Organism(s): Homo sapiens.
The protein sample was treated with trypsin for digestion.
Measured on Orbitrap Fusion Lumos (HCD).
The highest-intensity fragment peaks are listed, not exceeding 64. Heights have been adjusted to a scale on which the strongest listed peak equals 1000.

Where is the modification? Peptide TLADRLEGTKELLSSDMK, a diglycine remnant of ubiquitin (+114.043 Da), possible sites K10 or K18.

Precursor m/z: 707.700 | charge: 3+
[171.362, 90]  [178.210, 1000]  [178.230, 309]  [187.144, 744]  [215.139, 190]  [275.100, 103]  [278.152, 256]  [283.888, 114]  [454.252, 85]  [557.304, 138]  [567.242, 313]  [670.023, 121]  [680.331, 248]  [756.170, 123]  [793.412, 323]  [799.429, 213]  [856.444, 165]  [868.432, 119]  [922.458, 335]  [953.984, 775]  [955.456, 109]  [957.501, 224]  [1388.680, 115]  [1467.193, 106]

The peptide is TLADRLEGTK(gg)ELLSSDMK; the site is K10. Checked against y2 at 278.152, y5 at 567.242 and y7 at 793.412: K10 fits, no fit for K18.

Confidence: high
Matched peaks: 278.152 y2; 567.242 y5; 680.331 y6; 793.412 y7; 922.458 y8; 953.984 y16 2+; 215.139 b2; 557.304 b5; 799.429 b7; 856.444 b8; 957.501 b9; 187.144 a2